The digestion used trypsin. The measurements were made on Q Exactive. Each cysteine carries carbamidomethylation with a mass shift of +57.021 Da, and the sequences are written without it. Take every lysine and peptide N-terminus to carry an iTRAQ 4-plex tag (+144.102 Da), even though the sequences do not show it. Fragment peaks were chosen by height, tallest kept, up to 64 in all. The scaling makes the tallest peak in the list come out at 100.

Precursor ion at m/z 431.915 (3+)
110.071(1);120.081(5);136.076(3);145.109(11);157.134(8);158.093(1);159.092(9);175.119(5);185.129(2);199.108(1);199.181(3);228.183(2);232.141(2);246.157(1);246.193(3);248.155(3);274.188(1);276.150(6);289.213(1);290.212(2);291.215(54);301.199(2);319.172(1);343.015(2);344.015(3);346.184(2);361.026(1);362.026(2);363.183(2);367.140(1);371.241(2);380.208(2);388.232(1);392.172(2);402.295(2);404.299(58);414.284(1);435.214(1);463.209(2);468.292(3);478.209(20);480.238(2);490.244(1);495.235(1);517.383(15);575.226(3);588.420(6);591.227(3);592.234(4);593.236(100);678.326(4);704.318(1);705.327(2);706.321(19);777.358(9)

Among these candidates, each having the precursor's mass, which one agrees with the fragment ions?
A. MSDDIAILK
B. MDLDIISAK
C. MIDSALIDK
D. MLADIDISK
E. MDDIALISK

It is A, MSDDIAILK. The number of matched b and y ions is 10 for A, 2 for B, 2 for C, 2 for D and 2 for E.

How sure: 99%
What each peak is: cleaved tag at 145.109 | int IA-CO at 157.134 | int IA at 185.129 | a1 at 248.155 | y1-NH3 at 274.188 | b1 at 276.150 | y1 at 291.215 | b2 at 363.183 | y2 at 404.299 | b3 at 478.209 | y3 at 517.383 | b4-H2O at 575.226 | y4 at 588.420 | b4 at 593.236 | a5 at 678.326 | b5 at 706.321 | b6 at 777.358